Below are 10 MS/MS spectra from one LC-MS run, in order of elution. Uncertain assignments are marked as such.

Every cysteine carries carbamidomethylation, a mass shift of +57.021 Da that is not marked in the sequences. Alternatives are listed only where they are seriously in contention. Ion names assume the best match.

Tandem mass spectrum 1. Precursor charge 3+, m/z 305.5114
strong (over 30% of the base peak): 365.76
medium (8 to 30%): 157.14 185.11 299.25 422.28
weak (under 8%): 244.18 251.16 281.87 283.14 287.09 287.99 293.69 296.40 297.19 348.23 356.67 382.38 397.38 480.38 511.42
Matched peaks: y4 = 480.38; y7^2 = 422.28; a2 = 157.14; y1 or b2 = 185.11; y6^2 or b7^2 = 365.76
Interpretation: ALLHASHR(+10.01), probability 0.98
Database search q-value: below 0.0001

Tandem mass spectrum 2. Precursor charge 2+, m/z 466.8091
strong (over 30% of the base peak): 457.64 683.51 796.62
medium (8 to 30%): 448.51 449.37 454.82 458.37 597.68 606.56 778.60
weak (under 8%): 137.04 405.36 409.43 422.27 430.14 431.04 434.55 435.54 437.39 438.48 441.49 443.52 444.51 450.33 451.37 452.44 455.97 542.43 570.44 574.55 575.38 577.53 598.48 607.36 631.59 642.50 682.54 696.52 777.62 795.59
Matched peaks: y6 = 570.44; y7 = 683.51; y8 = 796.62; b4 = 434.55; b8 = 778.60; prec-18^2 = 457.64
Interpretation: K(+8.01)ILATSVGK(+8.01), probability 0.95
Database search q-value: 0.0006

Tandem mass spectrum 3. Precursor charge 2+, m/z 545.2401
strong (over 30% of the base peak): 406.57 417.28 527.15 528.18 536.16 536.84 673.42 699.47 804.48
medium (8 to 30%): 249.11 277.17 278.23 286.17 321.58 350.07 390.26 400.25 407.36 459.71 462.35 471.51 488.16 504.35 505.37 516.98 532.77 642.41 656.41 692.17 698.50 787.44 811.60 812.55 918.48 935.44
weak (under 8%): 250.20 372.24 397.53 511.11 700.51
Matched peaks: y5 = 673.42; y6 = 804.48; y7 = 918.48; y7^2 = 459.71; y9^2 = 516.98; b9 = 935.44; b4 or y2 = 286.17; b5-17 or y3-17 = 400.25; y3 or b5 = 417.28; y5-17 or b7-17 = 656.41; y6-17 or b8-17 = 787.44; prec-18^2 = 536.16
Interpretation: GGGNMQQMMK(+8.01), probability 0.99
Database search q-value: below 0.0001 | Source protein: Nucleoid-associated protein NWMN_0443 (NWMN_0443, A6QED3)

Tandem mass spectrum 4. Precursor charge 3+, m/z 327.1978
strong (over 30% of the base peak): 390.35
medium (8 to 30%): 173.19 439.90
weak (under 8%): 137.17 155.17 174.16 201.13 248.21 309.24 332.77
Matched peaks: y5^2 = 332.77; y6^2 = 390.35; y7^2 = 439.90; b2 = 201.13; a2 = 173.19
Interpretation: TVDVTIR(+10.01)R(+10.01), probability 0.80 or another sequence or form, probability 0.20

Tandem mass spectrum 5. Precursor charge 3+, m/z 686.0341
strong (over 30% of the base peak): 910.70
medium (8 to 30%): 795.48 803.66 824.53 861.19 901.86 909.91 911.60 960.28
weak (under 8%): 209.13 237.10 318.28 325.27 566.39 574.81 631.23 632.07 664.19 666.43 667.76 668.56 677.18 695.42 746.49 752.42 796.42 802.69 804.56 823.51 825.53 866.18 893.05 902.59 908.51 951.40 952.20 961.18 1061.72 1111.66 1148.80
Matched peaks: y3 = 325.27; y5 = 566.39; y6 = 695.42; y7 = 824.53; y9 = 1061.72; y10 = 1148.80; y14^2 = 803.66; y15^2 = 861.19; y16^2 = 910.70; y17^2 = 960.28; b2 = 237.10; b6 = 666.43; b7 = 795.48; b8 = 908.51; b14^2 = 802.69; b3-18 = 318.28; b16-18^2 = 893.05; a2 = 209.13; b16^2 or y16-18^2 = 901.86; b7 iso1 = 796.42; y7 iso1 = 825.53
Interpretation: HVVDTNEISTK(+8.01)EEIQAVK(+8.01), probability 0.99
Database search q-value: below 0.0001 | Source protein: Hydrolase (NWMN_0584, A0A0H3K7C3)

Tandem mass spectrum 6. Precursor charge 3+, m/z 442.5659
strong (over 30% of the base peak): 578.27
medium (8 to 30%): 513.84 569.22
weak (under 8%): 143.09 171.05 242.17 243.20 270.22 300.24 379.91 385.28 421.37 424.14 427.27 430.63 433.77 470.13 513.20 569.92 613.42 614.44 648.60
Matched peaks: y8^2 = 513.84; y9^2 = 578.27; b2 = 171.05; b6 = 648.60; y9-18^2 = 569.22; b5-18^2 = 242.17; a2 = 143.09
Interpretation: GIESNFEDLK(+8.01)R(+10.01), probability 0.80 or another sequence or form, probability 0.20

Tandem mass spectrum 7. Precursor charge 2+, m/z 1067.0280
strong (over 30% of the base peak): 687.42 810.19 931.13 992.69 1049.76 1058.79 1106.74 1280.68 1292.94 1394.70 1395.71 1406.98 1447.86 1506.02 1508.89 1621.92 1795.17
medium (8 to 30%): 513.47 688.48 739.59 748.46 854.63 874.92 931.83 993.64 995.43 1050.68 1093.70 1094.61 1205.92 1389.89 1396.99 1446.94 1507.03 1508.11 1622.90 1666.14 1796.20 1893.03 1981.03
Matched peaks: y5 = 513.47; y7 = 739.59; y8 = 854.63; y13 = 1446.94; b5 = 687.42; b8 = 1093.70; b11 = 1394.70; b5 iso1 = 688.48
Interpretation: R(+10.01)YELDNYEADDIIGTLSK(+8.01), probability 0.55 or another sequence or form, probability 0.45

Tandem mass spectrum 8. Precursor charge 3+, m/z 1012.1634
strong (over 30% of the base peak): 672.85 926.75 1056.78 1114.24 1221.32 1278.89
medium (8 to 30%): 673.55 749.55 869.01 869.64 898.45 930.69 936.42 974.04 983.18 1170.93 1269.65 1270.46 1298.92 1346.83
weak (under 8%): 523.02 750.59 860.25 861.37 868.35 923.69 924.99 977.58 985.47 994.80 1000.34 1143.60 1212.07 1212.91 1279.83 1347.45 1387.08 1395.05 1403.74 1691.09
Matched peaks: y7 = 749.55; y9^2 = 523.02; y12^2 = 672.85; y15^2 = 869.01; y16^2 = 926.75; y17^2 = 983.18; y18^2 = 1056.78; y19^2 = 1114.24; y20^2 = 1170.93; y21^2 = 1221.32; y22^2 = 1278.89; y23^2 = 1346.83; y23^3 = 898.45; y24^2 = 1403.74; y24^3 = 936.42; b8 = 923.69; b11 = 1298.92; b19^2 = 1143.60; y21-18^2 = 1212.07; y25^3 or y17-18^2 = 974.04; y11-18 or y22-18^2 = 1269.65; y7 iso1 = 750.59
Interpretation: DINK(+8.01)DTIDFIDNYDGNER(+10.01)EPSVLPAR(+10.01), probability 0.99
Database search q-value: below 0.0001

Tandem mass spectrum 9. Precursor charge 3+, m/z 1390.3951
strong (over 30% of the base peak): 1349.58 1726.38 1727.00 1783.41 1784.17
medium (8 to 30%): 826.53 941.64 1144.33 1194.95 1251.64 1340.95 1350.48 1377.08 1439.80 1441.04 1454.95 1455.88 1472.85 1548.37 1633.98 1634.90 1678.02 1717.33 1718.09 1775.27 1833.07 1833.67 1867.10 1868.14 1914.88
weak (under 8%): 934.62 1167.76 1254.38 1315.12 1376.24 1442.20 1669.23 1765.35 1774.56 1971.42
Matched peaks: y7 = 826.53; y8 = 941.64; y10 = 1167.76; y13 = 1439.80; y17 = 1867.10; y21^2 = 1144.33; y22^2 = 1194.95; y23^2 = 1251.64; y25^2 = 1349.58; y31^2 = 1633.98; y33^2 = 1726.38; y34^2 = 1783.41; b14 = 1472.85; b14-18 = 1454.95
Interpretation: QTIYVNPSGDNVIAPVLTGNLK(+8.01)PNTDSNALIDQQNTSIK(+8.01), probability 0.90
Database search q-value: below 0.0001 | Source protein: Clumping factor A (clfA, Q53653)

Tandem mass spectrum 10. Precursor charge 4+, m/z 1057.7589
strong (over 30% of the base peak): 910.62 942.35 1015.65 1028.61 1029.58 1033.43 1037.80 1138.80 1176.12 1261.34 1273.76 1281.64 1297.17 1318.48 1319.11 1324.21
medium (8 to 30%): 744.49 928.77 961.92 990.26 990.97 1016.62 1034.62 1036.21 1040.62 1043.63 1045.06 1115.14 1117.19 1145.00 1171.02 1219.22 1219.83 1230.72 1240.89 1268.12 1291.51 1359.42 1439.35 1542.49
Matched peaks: y6 = 744.49; y9 = 1015.65; y27^2 = 1542.49; y27^3 = 1028.61; y31^3 = 1176.12; y32^3 = 1219.22; y26^3 or b26-18^3 = 990.26; y9 iso1 = 1016.62
Interpretation: QMQGEEIAEEDLQK(+8.01)AQEQAQAIEK(+8.01)DENISALM(+15.99)NAEQK(+8.01), probability 0.70 or another sequence or form, probability 0.30

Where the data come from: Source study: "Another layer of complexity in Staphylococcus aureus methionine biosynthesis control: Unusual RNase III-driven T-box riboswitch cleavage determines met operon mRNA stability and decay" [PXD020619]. Organism of origin: Staphylococcus aureus subsp. aureus str. Newman. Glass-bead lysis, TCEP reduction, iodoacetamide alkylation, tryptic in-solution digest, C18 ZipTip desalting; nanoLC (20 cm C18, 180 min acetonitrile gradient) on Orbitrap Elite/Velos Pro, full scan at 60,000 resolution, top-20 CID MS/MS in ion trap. The proteins underwent trypsin digestion. Precursor fragmentation: CID. The fragment scans are low resolution (about ±0.5 m/z).